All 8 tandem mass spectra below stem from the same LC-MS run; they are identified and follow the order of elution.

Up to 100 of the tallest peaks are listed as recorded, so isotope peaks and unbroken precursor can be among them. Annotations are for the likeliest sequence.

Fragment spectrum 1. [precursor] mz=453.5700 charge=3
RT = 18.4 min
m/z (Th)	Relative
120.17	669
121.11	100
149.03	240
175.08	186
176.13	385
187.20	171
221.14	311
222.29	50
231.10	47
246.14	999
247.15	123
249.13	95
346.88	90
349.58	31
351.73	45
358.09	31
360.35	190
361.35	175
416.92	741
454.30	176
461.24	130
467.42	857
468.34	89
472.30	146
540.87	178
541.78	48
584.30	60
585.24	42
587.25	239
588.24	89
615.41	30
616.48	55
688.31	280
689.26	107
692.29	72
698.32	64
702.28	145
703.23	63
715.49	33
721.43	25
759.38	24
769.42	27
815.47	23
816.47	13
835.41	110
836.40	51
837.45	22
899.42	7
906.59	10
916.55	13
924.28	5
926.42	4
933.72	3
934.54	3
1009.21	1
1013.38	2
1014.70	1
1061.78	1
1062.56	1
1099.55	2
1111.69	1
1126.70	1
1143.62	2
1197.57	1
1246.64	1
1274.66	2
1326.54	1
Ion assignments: 175.08 y1 +R | 246.14 y2 +A | 461.24 y4 +SK | 231.10 y4++ | 360.35 y6++ +EE | 416.92 y7++ +L | 467.42 y8++ +T | 769.42 b6 | 702.28 y6-NH3 | 815.47 y7-NH3 | 703.23 y6-NH3 isotope | 816.47 y7-NH3 isotope
Leading candidate: VYYTLEESKAR, 0.99
Calculated monoisotopic mass: 1357.6878 Da
Mass error: +0.3 ppm

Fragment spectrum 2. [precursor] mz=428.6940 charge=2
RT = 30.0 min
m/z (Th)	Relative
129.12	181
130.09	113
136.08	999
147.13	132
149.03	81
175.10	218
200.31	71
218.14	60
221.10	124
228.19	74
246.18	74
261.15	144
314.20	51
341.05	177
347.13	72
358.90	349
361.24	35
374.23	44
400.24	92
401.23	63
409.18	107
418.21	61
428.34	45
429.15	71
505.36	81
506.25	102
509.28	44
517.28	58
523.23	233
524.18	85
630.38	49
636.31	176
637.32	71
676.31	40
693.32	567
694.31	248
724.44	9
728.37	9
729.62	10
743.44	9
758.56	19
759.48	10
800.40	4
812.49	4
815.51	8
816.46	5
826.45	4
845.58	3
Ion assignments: 175.10 y1 +R | 409.18 y3 +MC | 523.23 y4 +N | 636.31 y5 +L | 693.32 y6 +G | 347.13 y6++ | 221.10 b2 +YG | 261.15 y2-NH3 | 506.25 y4-NH3 | 676.31 y6-NH3 | 524.18 y4 isotope | 637.32 y5 isotope | 694.31 y6 isotope
Leading candidate: YGLNMCR, 0.90

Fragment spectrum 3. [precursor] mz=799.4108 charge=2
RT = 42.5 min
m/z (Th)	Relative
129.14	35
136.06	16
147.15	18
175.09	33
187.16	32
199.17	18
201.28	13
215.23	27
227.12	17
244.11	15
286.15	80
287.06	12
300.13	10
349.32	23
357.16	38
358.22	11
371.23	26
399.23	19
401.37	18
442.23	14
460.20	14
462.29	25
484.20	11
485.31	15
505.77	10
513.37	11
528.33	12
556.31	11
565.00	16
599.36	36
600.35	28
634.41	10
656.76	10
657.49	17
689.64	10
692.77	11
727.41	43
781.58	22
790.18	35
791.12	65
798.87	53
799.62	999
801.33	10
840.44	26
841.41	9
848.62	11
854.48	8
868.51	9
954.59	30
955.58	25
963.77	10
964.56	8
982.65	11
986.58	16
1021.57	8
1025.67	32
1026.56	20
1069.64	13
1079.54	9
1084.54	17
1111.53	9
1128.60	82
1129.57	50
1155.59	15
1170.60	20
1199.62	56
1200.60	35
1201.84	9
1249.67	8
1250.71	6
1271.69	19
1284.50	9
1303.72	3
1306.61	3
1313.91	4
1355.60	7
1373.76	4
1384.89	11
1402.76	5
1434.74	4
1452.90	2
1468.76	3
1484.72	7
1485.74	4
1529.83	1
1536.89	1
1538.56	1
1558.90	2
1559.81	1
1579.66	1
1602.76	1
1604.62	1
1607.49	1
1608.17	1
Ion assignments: 175.09 y1 +R | 349.32 y3 +SS | 462.29 y4 +L | 599.36 y5 +H | 727.41 y6 +Q | 840.44 y7 +I | 954.59 y8 +N | 1025.67 y9 +A | 513.37 y9++ | 1128.60 y10 +C | 565.00 y10++ | 1199.62 y11 +A | 1484.72 y14 +GDL | 286.15 b3 +IGD | 399.23 b4 +L | 1249.67 b12 | 244.11 y2-H2O | 1111.53 y10-NH3 | 854.48 b9-NH3 | 371.23 a4 | 442.23 a5 | 790.18 precursor-H2O++ | 841.41 y7 isotope | 1026.56 y9 isotope | 1129.57 y10 isotope | 1200.60 y11 isotope | 1250.71 b12 isotope | 1485.74 y14 isotope
Leading candidate: IGDLACANIQHLSSR, 0.90

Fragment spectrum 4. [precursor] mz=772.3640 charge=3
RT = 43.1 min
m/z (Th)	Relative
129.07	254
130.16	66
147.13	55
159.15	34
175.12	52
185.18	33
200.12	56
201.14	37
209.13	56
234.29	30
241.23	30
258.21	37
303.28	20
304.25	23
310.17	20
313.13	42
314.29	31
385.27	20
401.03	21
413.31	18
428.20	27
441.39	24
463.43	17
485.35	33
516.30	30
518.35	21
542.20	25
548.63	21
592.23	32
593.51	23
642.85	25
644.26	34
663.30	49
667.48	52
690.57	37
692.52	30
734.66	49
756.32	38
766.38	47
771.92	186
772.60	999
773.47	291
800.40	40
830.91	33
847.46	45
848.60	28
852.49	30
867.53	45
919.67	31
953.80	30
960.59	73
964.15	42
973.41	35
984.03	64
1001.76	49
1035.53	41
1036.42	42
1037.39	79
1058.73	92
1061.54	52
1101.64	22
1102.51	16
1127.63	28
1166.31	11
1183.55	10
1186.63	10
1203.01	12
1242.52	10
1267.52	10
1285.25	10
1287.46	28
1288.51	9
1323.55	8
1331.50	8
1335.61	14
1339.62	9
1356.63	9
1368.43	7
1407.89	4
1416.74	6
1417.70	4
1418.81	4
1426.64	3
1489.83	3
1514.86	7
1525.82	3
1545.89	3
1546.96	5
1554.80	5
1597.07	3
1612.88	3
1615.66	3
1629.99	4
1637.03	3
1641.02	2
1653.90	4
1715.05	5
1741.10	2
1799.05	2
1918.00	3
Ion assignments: 175.12 y1 +R | 592.23 y5 | 663.30 y6 +A | 800.40 y7 +H | 1101.64 y10 +ATE | 1287.46 y11 +W | 644.26 y11++ | 1416.74 y12 +E | 830.91 y14++ +DE | 1001.76 y17++ +DNL | 1058.73 y18++ +L | 200.12 b2 +AK | 313.13 b3 +L | 428.20 b4 +D | 542.20 b5 +N | 1267.52 b11-H2O | 766.38 precursor-H2O+++ | 159.15 imm. W | 1102.51 y10 isotope | 1288.51 y11 isotope | 1417.70 y12 isotope
Leading candidate: AKLDNLDEEWATEHACQVSR, 0.90

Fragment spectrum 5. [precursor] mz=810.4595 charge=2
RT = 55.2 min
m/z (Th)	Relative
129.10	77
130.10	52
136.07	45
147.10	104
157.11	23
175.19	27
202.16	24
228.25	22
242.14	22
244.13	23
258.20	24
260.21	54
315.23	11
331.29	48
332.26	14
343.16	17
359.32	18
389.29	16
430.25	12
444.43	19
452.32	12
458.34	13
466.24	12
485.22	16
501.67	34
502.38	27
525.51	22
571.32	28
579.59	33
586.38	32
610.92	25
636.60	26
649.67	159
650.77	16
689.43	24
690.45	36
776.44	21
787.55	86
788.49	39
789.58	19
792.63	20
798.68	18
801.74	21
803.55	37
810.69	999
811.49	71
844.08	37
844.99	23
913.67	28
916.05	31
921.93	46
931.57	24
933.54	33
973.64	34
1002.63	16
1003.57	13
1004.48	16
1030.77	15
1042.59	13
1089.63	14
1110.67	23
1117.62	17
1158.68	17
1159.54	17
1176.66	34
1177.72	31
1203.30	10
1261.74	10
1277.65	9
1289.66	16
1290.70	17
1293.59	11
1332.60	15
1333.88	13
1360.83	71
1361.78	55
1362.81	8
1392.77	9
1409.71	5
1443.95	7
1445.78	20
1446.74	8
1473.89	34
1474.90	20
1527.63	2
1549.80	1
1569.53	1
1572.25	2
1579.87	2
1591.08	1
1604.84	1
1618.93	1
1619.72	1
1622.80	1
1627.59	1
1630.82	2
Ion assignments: 147.10 y1 +K | 260.21 y2 +I | 331.29 y3 +A | 689.43 y7 | 1392.77 y13 | 228.25 b2 +AR | 343.16 b3 +D | 690.45 b6 +TFV | 803.55 b7 +L | 931.57 b8 +Q | 1002.63 b9 +A | 1089.63 b10 +S | 1289.66 b12 +SL | 1360.83 b13 +A | 1473.89 b14 +I | 129.10 y1-H2O | 1158.68 b11-H2O | 1159.54 b11-NH3 | 315.23 a3 | 1261.74 a12 | 801.74 precursor-H2O++ | 1361.78 b13 isotope | 1474.90 b14 isotope
Leading candidate: ARDTFVLQASSLAIK, 0.99
Calculated monoisotopic mass: 1618.9043 Da
Mass error: +0.1 ppm

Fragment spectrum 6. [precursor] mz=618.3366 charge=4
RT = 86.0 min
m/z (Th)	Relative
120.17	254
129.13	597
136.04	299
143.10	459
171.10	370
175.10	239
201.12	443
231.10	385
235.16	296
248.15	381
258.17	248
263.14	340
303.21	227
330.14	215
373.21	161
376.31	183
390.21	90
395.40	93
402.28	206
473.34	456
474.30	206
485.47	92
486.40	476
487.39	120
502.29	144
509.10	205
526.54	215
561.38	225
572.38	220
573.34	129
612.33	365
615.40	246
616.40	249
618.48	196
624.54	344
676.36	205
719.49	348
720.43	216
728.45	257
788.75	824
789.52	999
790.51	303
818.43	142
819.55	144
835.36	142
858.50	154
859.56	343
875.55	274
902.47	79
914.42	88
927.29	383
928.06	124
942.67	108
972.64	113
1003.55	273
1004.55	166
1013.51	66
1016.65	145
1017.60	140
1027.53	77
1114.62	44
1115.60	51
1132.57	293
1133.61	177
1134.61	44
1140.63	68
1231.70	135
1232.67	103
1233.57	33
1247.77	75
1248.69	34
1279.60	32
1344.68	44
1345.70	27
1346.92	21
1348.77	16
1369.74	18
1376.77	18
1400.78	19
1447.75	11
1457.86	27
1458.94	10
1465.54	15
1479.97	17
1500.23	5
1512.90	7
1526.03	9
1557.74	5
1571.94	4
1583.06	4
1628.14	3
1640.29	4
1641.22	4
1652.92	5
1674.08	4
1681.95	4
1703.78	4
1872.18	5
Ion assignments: 175.10 y1 +R | 303.21 y2 +K | 561.38 y4 +EE | 676.36 y5 +D | 789.52 y6 +L | 395.40 y6++ | 902.47 y7 +L | 1003.55 y8 +T | 502.29 y8++ | 1132.57 y9 +E | 1231.70 y10 +V | 1344.68 y11 +L | 1457.86 y12 +L | 927.29 y17++ | 171.10 b2 +VA | 1013.51 b11 | 1681.95 b17 | 1114.62 y9-H2O | 1115.60 y9-NH3 | 143.10 a2 | 790.51 y6 isotope | 1004.55 y8 isotope | 1133.61 y9 isotope | 1232.67 y10 isotope | 1345.70 y11 isotope | 1458.94 y12 isotope
Leading candidate: VAESCKPGAGLLLVETLLDEEKR, 0.90

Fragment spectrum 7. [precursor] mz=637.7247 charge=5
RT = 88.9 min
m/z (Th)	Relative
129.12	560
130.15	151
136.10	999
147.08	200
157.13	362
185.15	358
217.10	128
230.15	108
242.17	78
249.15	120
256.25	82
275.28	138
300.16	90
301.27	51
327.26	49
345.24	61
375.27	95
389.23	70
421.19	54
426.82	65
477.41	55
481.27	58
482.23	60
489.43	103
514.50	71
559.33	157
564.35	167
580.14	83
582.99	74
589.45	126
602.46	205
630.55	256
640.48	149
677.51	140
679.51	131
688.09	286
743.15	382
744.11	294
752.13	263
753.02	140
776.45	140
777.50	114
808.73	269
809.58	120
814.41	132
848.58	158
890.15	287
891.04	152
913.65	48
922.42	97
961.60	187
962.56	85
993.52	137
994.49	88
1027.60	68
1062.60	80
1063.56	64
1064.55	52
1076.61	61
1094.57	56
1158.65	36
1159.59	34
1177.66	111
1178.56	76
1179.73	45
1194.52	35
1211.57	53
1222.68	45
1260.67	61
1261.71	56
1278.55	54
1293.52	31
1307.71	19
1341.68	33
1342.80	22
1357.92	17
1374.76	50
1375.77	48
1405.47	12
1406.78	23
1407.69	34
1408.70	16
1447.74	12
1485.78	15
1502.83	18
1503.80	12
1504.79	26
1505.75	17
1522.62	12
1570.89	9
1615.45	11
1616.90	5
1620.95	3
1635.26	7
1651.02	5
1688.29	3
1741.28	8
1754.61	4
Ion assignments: 147.08 y1 +K | 275.28 y2 +K | 477.41 y4 +CV | 564.35 y5 +S | 677.51 y6 +L | 776.45 y7 +V | 913.65 y8 +H | 1027.60 y9 +N | 514.50 y9++ | 1158.65 y10 +M | 1374.76 y12 +DT | 688.09 y12++ | 752.13 y13++ +Q | 808.73 y14++ +L | 890.15 y15++ +Y | 185.15 b2 +LA | 256.25 b3 +A | 559.33 b5 +FR | 743.15 b7 +PS | 814.41 b8 +A | 961.60 b9 +F | 481.27 b9++ | 1062.60 b10 +T | 1177.66 b11 +D | 589.45 b11++ | 1278.55 b12 +T | 1406.78 b13 +Q | 129.12 y1-H2O | 1260.67 b12-H2O | 157.13 a2 | 375.27 a4 | 630.55 y11++ or y16-H2O+++ | 136.10 imm. Y | 962.56 b9 isotope | 1063.56 b10 isotope | 1178.56 b11 isotope | 1375.77 y12 isotope
Leading candidate: LAAFRPSAFTDTQYLQDTMNHVLSCVKK, 0.90

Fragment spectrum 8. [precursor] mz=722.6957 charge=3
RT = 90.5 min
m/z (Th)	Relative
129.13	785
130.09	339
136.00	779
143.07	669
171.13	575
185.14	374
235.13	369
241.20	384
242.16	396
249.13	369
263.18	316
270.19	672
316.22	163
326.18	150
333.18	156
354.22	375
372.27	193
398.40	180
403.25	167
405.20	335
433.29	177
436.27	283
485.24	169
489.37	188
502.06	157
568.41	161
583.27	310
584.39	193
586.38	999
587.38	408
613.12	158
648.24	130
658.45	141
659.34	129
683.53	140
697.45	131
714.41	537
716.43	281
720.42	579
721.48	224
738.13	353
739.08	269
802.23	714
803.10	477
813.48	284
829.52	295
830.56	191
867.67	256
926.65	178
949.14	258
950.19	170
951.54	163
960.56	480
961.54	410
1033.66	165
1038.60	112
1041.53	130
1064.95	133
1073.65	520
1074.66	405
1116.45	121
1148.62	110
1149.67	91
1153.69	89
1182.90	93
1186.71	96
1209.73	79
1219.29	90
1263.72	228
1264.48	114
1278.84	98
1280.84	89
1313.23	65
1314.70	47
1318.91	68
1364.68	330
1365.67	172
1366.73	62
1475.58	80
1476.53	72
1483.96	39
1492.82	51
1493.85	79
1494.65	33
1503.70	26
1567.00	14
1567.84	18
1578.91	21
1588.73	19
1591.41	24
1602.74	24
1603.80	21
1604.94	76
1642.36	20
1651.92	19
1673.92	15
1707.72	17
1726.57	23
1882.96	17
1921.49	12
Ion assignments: 333.18 y2 +WK | 436.27 y3 +C | 583.27 y4 +F | 720.42 y5 +H | 1033.66 y8 +SLI | 1148.62 y9 +D | 1263.72 y10 +D | 1364.68 y11 +T | 1492.82 y12 +Q | 867.67 y14++ +IQ | 949.14 y15++ +Y | 171.13 b2 +GL | 270.19 b3 +V | 433.29 b4 +Y | 129.13 y1-H2O | 316.22 y2-NH3 | 1602.74 y13-H2O | 658.45 b12-H2O++ | 143.07 a2 | 242.16 a3 | 136.00 imm. Y | 721.48 y5 isotope | 1149.67 y9 isotope | 1365.67 y11 isotope | 1603.80 y13-H2O isotope
Leading candidate: GLVYIQQTDDSLIHFCWK, 0.90

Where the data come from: Source species: Homo sapiens. Experimental condition: strain: HEK; material: cell lysate; extract: GFP-Trap immunoprecipitation, on-bead trypsin/LysC digest; time: 2 days after transfection. Digestion of the proteins employed trypsin. Instrument: Orbitrap Fusion, HCD. Fragment m/z values are accurate only to about 0.5.